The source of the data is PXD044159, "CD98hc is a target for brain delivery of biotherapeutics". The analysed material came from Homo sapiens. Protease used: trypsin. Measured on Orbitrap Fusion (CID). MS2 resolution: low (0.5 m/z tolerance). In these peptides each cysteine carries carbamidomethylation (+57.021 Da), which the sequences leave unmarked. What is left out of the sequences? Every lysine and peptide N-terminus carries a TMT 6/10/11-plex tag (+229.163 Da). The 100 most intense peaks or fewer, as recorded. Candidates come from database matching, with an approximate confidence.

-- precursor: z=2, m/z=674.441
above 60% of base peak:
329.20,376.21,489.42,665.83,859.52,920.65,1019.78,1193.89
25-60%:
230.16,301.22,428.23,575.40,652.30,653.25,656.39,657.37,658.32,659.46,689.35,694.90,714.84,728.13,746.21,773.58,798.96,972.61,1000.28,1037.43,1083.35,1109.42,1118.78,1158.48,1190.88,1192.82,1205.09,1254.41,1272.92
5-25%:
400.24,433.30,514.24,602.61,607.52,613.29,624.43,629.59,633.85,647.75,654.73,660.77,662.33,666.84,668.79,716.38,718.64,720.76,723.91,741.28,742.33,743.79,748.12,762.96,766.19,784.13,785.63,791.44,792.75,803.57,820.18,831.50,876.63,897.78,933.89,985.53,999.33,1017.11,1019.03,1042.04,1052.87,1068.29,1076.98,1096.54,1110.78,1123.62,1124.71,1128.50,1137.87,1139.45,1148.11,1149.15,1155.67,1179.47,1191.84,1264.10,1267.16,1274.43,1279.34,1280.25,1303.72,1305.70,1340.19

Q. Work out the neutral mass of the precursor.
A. 1346.867 Da, where the mass equals 2 times (m/z − 1.00728).

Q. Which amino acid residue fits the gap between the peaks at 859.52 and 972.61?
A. The gap is 113.09, which matches leucine or isoleucine (L/I), residue mass 113.08.

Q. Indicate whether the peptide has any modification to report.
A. Modifications to report: none.

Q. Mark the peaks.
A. 376.21 [y1] | 489.42 [y2] | 602.61 [y3] | 659.46 [y4] | 773.58 [y5] | 920.65 [y6] | 1019.78 [y7] | 329.20 [b1] | 428.23 [b2] | 575.40 [b3] | 689.35 [b4] | 859.52 [b6] | 972.61 [b7] | 301.22 [a1] | 400.24 [a2] | 665.83 [prec-H2O++]

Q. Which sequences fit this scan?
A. VVFNGLLK
Match probability: 99%